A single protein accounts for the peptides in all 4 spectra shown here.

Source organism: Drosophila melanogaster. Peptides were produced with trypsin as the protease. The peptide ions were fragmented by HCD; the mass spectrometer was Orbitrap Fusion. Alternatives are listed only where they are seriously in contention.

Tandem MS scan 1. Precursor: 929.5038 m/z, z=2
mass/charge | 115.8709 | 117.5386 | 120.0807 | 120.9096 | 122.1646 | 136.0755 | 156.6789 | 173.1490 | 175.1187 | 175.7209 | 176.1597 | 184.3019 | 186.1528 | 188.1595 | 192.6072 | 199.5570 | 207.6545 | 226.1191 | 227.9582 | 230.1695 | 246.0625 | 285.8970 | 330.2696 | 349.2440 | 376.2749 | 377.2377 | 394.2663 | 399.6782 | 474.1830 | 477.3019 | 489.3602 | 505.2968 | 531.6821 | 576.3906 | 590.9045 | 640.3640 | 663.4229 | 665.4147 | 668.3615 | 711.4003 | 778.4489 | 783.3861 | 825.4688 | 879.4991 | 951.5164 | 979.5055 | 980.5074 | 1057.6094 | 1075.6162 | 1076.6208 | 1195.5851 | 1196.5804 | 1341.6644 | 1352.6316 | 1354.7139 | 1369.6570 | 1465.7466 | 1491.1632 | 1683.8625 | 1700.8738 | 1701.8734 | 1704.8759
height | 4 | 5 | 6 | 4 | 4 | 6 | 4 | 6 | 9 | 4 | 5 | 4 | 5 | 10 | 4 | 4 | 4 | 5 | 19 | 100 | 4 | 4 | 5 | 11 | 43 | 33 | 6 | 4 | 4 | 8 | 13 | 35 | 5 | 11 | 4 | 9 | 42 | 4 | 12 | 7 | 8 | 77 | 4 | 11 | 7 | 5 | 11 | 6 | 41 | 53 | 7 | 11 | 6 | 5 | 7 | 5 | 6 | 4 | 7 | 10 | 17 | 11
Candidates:
#1 (+229.16)-FQYDPVTDSSIK(+229.16) (confidence 0.99)
What each peak is: y1 at 376.2749; y2 at 489.3602; y3 at 576.3906; y4 at 663.4229; y5 at 778.4489; y6 at 879.4991; y8 at 1075.6162; b1 at 377.2377; b2 at 505.2968; b3 at 668.3615; b4 at 783.3861; b6 at 979.5055; b8 at 1195.5851; b10 at 1369.6570; y8-H2O at 1057.6094; a1 at 349.2440; a2 at 477.3019; a3 at 640.3640; a6 at 951.5164; imm. F at 120.0807; imm. Y at 136.0755; tag ion at 230.1695; y8 iso1 at 1076.6208

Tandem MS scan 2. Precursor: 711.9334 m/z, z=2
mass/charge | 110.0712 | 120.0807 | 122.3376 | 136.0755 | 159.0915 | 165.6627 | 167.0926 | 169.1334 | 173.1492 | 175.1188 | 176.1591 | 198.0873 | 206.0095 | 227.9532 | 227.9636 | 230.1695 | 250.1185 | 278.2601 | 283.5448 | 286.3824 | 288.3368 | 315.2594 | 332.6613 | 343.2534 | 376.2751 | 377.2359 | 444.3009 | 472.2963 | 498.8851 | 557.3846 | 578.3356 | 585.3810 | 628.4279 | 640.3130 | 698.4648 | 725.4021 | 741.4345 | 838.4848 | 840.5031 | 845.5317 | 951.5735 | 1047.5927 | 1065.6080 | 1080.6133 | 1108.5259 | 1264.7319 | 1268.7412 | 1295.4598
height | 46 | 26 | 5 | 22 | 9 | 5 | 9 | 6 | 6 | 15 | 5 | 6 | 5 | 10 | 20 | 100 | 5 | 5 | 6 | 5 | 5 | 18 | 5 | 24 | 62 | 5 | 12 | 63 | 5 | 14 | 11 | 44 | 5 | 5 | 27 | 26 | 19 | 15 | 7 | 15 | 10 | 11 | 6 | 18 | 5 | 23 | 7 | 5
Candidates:
#1 (+229.16)-IEIIFSDK(+229.16) (confidence 0.99)
What each peak is: y1 at 376.2751; y3 at 578.3356; y4 at 725.4021; y5 at 838.4848; y6 at 951.5735; y7 at 1080.6133; b1 at 343.2534; b2 at 472.2963; b3 at 585.3810; b4 at 698.4648; b5 at 845.5317; b7 at 1047.5927; a1 at 315.2594; a2 at 444.3009; a3 at 557.3846; imm. F at 120.0807; tag ion at 230.1695

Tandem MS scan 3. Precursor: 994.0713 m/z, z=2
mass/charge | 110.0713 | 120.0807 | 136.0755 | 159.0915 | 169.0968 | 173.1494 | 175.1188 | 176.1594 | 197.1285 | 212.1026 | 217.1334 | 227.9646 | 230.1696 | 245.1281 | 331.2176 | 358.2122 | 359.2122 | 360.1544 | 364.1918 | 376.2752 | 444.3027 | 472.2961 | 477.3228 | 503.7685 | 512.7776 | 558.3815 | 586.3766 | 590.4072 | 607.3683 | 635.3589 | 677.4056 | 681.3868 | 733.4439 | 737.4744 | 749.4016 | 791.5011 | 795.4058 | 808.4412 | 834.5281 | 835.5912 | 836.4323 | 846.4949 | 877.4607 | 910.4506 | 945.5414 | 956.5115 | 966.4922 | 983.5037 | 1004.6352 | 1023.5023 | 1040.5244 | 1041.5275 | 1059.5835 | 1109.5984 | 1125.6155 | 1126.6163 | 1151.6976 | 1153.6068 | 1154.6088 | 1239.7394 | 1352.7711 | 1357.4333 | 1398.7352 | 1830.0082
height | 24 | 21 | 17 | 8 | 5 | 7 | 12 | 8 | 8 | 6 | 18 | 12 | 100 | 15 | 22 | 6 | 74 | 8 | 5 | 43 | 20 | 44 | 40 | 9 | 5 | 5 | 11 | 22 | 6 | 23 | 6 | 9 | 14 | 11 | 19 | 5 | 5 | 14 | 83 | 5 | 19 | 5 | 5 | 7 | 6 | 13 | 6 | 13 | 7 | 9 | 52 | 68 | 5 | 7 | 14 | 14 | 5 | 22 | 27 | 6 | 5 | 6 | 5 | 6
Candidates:
#1 (+229.16)-ELYNSFGIPFLTK(+229.16) (confidence 0.99)
What each peak is: y1 at 376.2752; y2 at 477.3228; y3 at 590.4072; y4 at 737.4744; y5 at 834.5281; y7 at 1004.6352; y8 at 1151.6976; y10 at 1352.7711; b1 at 359.2122; b2 at 472.2961; b3 at 635.3589; b4 at 749.4016; b5 at 836.4323; b6 at 983.5037; b7 at 1040.5244; b8 at 1153.6068; b7-NH3 at 1023.5023; a1 at 331.2176; a2 at 444.3027; a3 at 607.3683; a5 at 808.4412; a8 at 1125.6155; internal-PF-CO at 217.1334; internal-PF at 245.1281; internal-IPF at 358.2122; imm. F at 120.0807; imm. Y at 136.0755; tag ion at 230.1696; b7 iso1 at 1041.5275; a8 iso1 at 1126.6163; b8 iso1 at 1154.6088

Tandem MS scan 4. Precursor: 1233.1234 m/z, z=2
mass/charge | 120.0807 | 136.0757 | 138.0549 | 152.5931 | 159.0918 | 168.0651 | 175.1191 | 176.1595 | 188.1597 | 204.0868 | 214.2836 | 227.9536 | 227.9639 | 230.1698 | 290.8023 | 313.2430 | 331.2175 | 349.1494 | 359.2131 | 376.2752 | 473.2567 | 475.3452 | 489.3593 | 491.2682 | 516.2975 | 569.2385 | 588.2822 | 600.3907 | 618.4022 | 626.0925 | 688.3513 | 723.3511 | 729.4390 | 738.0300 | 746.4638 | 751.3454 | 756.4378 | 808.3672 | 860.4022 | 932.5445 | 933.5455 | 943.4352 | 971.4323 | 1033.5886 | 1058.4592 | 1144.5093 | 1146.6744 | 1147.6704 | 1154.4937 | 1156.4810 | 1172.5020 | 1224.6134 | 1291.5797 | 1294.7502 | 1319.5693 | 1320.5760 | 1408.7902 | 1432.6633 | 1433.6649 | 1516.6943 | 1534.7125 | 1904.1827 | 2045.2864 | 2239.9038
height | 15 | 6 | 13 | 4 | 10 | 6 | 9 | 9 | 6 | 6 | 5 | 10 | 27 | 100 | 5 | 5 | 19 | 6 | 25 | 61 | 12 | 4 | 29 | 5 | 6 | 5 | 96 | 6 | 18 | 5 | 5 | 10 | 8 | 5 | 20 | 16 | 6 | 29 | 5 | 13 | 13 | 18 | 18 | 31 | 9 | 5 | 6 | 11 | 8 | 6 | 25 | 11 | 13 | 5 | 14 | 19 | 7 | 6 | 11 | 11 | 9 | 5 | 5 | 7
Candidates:
#1 (+229.16)-ENDYGYSNFITWQELK(+229.16) (confidence 0.99)
What each peak is: y1 at 376.2752; y2 at 489.3593; y3 at 618.4022; y4 at 746.4638; y5 at 932.5445; y6 at 1033.5886; y7 at 1146.6744; b1 at 359.2131; b2 at 473.2567; b3 at 588.2822; b4 at 751.3454; b5 at 808.3672; b6 at 971.4323; b7 at 1058.4592; b8 at 1172.5020; b9 at 1319.5693; b10 at 1432.6633; y3-H2O at 600.3907; y4-NH3 at 729.4390; b8-H2O at 1154.4937; b11-NH3 at 1516.6943; a1 at 331.2175; a4 at 723.3511; a6 at 943.4352; a8 at 1144.5093; a9 at 1291.5797; precursor-NH3^2 at 1224.6134; internal-SNF at 349.1494; imm. F at 120.0807; imm. Y at 136.0757; imm. W at 159.0918; tag ion at 230.1698; y5 iso1 at 933.5455; b9 iso1 at 1320.5760

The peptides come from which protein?
Ubiquitin carboxyl-terminal hydrolase 7 (Usp7, Q9VYQ8).

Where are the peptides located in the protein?
ENDYGYSNFITWQELK (189-204), FQYDPVTDSSIK (436-447), IEIIFSDK (815-822), ELYNSFGIPFLTK (1029-1041).

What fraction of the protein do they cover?
In residues: 49 of 1129, or 4%.